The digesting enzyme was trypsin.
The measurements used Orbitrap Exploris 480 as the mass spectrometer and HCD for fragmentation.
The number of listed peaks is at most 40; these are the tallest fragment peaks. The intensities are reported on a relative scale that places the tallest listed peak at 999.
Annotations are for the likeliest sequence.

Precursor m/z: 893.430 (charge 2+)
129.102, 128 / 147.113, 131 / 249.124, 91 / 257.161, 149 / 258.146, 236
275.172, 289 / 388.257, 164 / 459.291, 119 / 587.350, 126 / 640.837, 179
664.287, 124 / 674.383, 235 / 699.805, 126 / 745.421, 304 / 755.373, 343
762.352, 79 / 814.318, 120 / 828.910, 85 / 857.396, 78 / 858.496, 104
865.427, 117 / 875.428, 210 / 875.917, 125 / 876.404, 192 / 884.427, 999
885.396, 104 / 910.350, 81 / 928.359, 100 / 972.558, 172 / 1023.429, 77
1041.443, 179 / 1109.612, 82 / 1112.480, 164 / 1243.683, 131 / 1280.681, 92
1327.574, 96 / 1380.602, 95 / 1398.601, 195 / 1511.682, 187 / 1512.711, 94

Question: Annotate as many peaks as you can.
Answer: 147.113 = y1 | 275.172 = y2 | 388.257 = y3 | 459.291 = y4 | 587.350 = y6 | 674.383 = y7 | 745.421 = y8 | 858.496 = y9 | 972.558 = y10 | 1109.612 = y11 | 1280.681 = y14 | 640.837 = y14++ | 755.373 = y17++ | 828.910 = y18++ | 814.318 = b9 | 928.359 = b10 | 1041.443 = b11 | 1112.480 = b12 | 1327.574 = b15 | 664.287 = b15++ | 1398.601 = b16 | 699.805 = b16++ | 1511.682 = b17 | 129.102 = y1-H2O | 257.161 = y2-H2O | 258.146 = y2-NH3 | 910.350 = b10-H2O | 1023.429 = b11-H2O | 1380.602 = b16-H2O | 249.124 = a2 | 884.427 = precursor-H2O++

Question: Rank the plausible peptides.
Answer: EFGGDGGGHNIASGAAIQK
Match probability: 0.99

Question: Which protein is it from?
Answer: RecJ related protein (MMP0547, Q6LZS6, Methanococcus maripaludis), residues 393 to 411.

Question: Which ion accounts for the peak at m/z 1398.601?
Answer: Assignment for m/z 1398.601: b16, i.e. the first 16 residues (EFGGDGGGHNIASGAA), charge 1+.

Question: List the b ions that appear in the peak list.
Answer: b9, b10, b11, b12, b15, b16 and b17.